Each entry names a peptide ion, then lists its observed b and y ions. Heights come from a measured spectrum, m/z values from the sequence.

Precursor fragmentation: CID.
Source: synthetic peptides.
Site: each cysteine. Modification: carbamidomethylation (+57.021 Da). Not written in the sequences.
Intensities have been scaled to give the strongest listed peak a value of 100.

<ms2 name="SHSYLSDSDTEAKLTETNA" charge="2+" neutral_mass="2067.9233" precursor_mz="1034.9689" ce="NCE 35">
<mz_values>305.15 434.19 475.19 535.24 588.28 611.75 647.27 648.32 675.31 741.33 767.85 776.41 790.34 818.38 847.45 877.37 879.41 882.90 922.92 933.42 976.49 990.45 991.45 992.40 1077.54 1093.44 1192.57 1222.49 1279.60 1293.52 1394.63 1421.62 1481.66 1534.70 1594.74 1635.75 1764.79 1865.84</mz_values>
<intensity_values>2 4 8 6 20 1 2 9 10 2 8 27 32 2 40 9 2 43 2 61 14 100 24 32 30 10 10 43 35 45 18 27 41 19 17 20 12 1</intensity_values>
<assignment>"y3" "y4" "b4" "y5" "b5" "b11(2+)" "b12(2+)" "y6" "b6" "y14(2+)" "b14(2+)" "y7" "b7" "b15(2+)" "y8" "b8" "y16(2+)" "b16(2+)" "y17(2+)" "b17(2+)" "y9" "b18(2+)" "y18(2+)" "b9" "y10" "b10" "y11" "b11" "y12" "b12" "y13" "b13" "y14" "b14" "y15" "b15" "b16" "b17"</assignment>
</ms2>

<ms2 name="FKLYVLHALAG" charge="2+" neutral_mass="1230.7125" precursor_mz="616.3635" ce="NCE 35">
<mz_values>260.16 276.17 331.20 389.25 451.27 468.26 478.78 486.79 542.83 552.32 578.85 581.34 651.39 680.41 764.47 843.47 901.53 956.56 972.57 1085.65</mz_values>
<intensity_values>3 13 2 6 3 9 4 20 48 10 100 13 10 7 9 18 8 32 9 6</intensity_values>
<assignment>"y3" "b2" "y4" "b3" "b7(2+)" "y5" "y9(2+)" "b8(2+)" "y10(2+)" "b4" "b10(2+)" "y6" "b5" "y7" "b6" "y8" "b7" "y9" "b8" "b9"</assignment>
</ms2>

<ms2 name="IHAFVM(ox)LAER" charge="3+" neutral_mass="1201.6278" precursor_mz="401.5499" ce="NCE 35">
<mz_values>175.12 188.10 244.65 251.15 284.67 304.16 318.16 322.19 358.18 367.70 375.20 414.73 441.23 450.24 469.26 476.75 488.28 514.77 568.32 635.32 715.36 828.44</mz_values>
<intensity_values>4 2 9 2 1 25 34 1 100 5 57 32 3 24 5 4 77 2 24 6 16 2</intensity_values>
<assignment>"y1" "y3(2+)" "y4(2+)" "b2" "b5(2+)" "y2" "y5(2+)" "b3" "b6(2+)" "y6(2+)" "y3" "b7(2+)" "y7(2+)" "b8(2+)" "b4" "y8(2+)" "y4" "b9(2+)" "b5" "y5" "b6" "b7"</assignment>
</ms2>